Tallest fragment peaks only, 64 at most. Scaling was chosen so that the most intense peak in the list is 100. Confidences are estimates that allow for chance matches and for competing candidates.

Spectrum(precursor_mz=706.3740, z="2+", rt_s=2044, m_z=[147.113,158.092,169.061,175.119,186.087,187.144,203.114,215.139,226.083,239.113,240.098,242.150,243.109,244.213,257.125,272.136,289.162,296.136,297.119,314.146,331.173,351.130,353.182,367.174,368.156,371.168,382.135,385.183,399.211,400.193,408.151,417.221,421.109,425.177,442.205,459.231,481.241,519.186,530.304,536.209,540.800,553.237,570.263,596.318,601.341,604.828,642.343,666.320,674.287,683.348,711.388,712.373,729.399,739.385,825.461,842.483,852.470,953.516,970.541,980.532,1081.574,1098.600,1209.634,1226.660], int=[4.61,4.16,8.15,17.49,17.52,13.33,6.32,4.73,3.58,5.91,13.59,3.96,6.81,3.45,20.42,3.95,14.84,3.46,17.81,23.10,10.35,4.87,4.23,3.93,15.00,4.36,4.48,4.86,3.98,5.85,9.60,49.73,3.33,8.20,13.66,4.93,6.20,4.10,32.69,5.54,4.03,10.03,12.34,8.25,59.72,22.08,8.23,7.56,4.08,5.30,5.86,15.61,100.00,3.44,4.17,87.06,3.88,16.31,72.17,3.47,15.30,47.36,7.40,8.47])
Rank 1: ANQQQIQAIQNR (0.99)
PTMs: none | Elemental formula: C57H98N22O20 | Calculated monoisotopic mass: 1410.7328 Da | Share of listed intensity explained: 79% | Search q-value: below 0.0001 | From protein: VPS9 domain-containing protein (EHI_163600, C4M3U1) | Protein positions: 192-203 | Taxon: Entamoeba histolytica | Observed mass: 1410.733 Da
Identified fragments: 158.09 is a2; 169.06 is b2-NH3; 175.12 is y1; 186.09 is b2; 242.15 is int QI; 243.11 is int NQ; 257.13 is int QQ; 272.14 is y2-NH3; 289.16 is y2; 296.14 is b3-H2O; 297.12 is b3-NH3; 314.15 is b3; 371.17 is int NQQ; 385.18 is int QQQ; 399.21 is y3-H2O; 400.19 is y3-NH3; 417.22 is y3; 425.18 is b4-NH3; 442.21 is b4; 530.30 is y4; 553.24 is b5-NH3; 570.26 is b5; 601.34 is y5; 666.32 is b6-NH3; 683.35 is b6; 712.37 is y6-NH3; 729.40 is y6; 825.46 is y7-NH3; 842.48 is y7; 953.52 is y8-NH3; 970.54 is y8; 1081.57 is y9-NH3; 1098.60 is y9; 1209.63 is y10-NH3; 1226.66 is y10

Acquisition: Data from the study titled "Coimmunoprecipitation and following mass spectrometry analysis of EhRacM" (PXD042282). The biological source of the sample is Entamoeba histolytica HM-1:IMSS. Recorded for this sample: strain: HM-1:IMSS; material: trophozoites; genotype: empty vector (pEhEx-HA mock); treatment: DSP crosslinking; medium: BIS medium; extract: anti-HA co-immunoprecipitation eluate. Digestion was done with trypsin. Note that the instrument was Orbitrap Fusion Lumos.